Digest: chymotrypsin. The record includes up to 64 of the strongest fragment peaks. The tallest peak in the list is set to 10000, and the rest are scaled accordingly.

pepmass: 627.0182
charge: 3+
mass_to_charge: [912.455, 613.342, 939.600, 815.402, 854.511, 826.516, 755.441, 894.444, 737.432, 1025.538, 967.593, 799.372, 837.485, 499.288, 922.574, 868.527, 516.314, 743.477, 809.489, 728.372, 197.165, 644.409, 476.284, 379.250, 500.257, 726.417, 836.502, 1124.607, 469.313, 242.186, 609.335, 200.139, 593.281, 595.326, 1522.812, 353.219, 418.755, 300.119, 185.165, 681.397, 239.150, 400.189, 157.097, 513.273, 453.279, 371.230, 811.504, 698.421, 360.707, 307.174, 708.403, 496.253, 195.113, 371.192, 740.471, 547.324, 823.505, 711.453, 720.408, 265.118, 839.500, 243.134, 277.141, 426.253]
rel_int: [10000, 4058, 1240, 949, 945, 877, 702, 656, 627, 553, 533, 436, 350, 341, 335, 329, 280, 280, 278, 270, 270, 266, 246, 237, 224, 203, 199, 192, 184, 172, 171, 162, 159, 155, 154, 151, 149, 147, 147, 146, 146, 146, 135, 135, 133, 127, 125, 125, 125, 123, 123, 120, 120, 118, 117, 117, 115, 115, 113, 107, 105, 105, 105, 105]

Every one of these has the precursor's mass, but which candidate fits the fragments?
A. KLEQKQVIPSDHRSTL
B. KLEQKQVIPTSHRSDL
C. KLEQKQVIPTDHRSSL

KLEQKQVIPSDHRSTL, option A. Looking at matched b and y ions, we get 15 for A, 11 for B and 11 for C.

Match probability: 99%
Annotation: 242.186: b2, 243.134: internal-LE, 300.119: internal-PSD, 307.174: y5++, 353.219: b3-H2O, 371.192: internal-LEQ, 371.230: b3, 418.755: b7-H2O++, 469.313: internal-KQVI, 476.284: y4, 499.288: b4, 513.273: y9++, 593.281: internal-PSDHR, 595.326: y5-H2O, 613.342: y5, 728.372: y6, 737.432: b6-H2O, 755.441: b6, 815.402: y7, 826.516: a7, 836.502: b7-H2O, 837.485: b7-NH3, 854.511: b7, 894.444: y8-H2O, 912.455: y8, 939.600: a8, 967.593: b8, 1025.538: y9, 1124.607: y10